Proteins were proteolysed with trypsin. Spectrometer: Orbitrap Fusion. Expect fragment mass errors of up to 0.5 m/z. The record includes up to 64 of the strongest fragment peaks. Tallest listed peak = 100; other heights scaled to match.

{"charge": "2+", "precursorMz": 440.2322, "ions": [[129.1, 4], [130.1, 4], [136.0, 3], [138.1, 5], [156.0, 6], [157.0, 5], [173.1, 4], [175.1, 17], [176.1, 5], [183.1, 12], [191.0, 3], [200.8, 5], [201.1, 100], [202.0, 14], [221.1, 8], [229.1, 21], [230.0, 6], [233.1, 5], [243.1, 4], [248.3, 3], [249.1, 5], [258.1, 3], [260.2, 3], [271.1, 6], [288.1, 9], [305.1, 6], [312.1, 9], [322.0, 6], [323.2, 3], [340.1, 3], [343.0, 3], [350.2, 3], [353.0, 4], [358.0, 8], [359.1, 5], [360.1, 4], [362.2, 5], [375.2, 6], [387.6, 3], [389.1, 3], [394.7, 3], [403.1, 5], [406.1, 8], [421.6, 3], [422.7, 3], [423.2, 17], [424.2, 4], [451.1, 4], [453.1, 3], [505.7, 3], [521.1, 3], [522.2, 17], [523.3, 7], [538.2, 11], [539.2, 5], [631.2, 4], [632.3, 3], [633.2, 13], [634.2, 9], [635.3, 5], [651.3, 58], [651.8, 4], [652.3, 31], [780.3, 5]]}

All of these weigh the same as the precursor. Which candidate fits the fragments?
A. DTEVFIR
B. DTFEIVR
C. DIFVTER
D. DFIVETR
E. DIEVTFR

E

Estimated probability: 0.95
Peak labels: 175.1 (y1) | 201.1 (a2) | 229.1 (b2) | 305.1 (y2-NH3) | 322.0 (y2) | 340.1 (b3-H2O) | 358.0 (b3) | 406.1 (y3-NH3) | 423.2 (y3) | 424.2 (y3 M+1) | 522.2 (y4) | 523.3 (y4 M+1) | 633.2 (y5-H2O) | 651.3 (y5)